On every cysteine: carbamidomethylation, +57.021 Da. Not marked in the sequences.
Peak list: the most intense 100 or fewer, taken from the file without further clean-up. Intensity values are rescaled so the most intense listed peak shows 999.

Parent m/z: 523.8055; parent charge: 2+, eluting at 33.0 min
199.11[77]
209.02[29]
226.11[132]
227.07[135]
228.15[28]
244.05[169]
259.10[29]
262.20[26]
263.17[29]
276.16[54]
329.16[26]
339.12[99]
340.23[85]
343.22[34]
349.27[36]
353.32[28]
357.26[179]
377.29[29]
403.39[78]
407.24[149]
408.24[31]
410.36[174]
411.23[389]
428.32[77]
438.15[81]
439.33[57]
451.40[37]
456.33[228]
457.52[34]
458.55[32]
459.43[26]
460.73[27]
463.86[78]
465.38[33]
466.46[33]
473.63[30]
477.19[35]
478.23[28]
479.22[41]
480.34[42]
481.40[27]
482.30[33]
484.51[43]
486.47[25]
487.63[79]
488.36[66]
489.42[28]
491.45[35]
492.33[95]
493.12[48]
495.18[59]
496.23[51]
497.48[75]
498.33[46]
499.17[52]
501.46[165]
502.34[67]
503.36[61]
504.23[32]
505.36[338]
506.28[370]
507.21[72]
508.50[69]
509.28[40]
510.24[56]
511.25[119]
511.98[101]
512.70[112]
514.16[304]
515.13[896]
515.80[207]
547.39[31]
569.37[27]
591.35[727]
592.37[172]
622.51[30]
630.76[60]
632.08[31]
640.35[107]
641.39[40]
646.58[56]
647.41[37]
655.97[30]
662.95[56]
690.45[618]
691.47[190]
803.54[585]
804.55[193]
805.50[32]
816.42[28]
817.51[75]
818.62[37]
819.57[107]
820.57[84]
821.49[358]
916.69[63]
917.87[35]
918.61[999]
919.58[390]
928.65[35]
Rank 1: KDIVALMTR (0.99)
PTMs: none
Formula: C45H83N13O13S
Theoretical neutral mass: 1045.5954 Da
Share of listed intensity explained: 52%
Cleavages seen: 6 of 8
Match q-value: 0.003
From protein: DNA topoisomerase 2-beta (TOP2B, Q02880)
Measured neutral mass: 1045.596 Da
Order not shown by the fragments: A5-L6, T8-R9
Annotated peaks: 918.61: y8+, 515.13: parent-H2O++, 591.35: y5+, 690.45: y6+, 803.54: y7+, 919.58: y8+ isotope, 456.33: b4+, 804.55: y7+ isotope, 691.47: y6+ isotope, 357.26: b3+, 592.37: y5+ isotope, 244.05: b2+, 407.24: y3+, 227.07: b2-NH3+, 226.11: b2-H2O+, 640.35: b6+, 339.12: b3-H2O+, 276.16: y2+, 641.39: b6+ isotope, 457.52: b4+ isotope, 408.24: y3+ isotope, 622.51: b6-H2O+, 329.16: a3+

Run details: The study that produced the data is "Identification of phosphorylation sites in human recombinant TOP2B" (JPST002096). Sampled organism(s): Homo sapiens. Recorded for this sample: strain: HEK293 (protein source); material: recombinant deubiquitinated TOP2B protein, gel band; treatment: ERK2 kinase; method: nano C18 LC-MS/MS, LTQ-Orbitrap Velos Pro, CID top-10. Digestion of the proteins employed trypsin. The fragments were produced by CID. Fragment m/z values are accurate only to about 0.5.